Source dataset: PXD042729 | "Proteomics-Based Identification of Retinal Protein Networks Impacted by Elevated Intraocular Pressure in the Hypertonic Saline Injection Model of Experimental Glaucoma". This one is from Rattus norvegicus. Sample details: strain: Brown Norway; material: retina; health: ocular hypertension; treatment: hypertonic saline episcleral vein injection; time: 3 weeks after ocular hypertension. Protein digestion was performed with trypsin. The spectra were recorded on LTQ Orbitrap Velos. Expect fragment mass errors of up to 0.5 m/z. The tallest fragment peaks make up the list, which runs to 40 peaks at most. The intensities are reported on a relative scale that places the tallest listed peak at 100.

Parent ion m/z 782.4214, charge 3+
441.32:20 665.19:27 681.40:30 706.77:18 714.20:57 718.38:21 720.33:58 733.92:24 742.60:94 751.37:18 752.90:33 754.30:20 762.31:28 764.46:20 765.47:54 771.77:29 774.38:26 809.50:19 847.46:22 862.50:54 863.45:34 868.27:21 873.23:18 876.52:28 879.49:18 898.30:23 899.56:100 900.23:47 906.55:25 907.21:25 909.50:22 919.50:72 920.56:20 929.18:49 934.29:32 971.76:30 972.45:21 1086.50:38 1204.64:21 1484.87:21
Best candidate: KIAQPTLLLYVDAGPETMTQR
How sure: highly likely
Other candidates: none
Modified residues: none
Elemental formula: C104H173N27O32S
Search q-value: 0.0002
Peak labels: y6+ at 765.47, y7+ at 862.50, y8+ at 919.50, y11+ at 1204.64, b4+ at 441.32, b13++ at 714.20, b14++ at 742.60, b18++ at 971.76, b20++ at 1086.50, y9-H2O+ at 972.45, y7+ isotope at 863.45, y8+ isotope at 920.56